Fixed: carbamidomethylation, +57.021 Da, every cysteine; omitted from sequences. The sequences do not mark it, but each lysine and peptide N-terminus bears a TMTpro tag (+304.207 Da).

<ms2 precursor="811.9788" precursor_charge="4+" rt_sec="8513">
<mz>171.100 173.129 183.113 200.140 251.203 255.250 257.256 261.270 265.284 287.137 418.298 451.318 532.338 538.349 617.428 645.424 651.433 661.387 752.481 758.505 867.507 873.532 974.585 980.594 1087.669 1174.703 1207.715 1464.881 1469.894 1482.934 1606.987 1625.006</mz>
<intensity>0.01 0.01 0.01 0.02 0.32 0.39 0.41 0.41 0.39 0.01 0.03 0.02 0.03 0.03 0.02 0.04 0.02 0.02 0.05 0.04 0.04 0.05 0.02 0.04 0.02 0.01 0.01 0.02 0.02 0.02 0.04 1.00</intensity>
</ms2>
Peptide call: AADVPLIESGTAGYLGQVTTIKK, uncertain
Neutral mass: 3243.886 Da
What each peak is: y1 (451.318), y8 (1482.934), b4 (661.387)

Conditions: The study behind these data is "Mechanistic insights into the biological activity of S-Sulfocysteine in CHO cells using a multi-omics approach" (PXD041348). The analysed material came from Cricetulus griseus. The digesting enzyme was trypsin. Acquisition instrument: timsTOF Pro.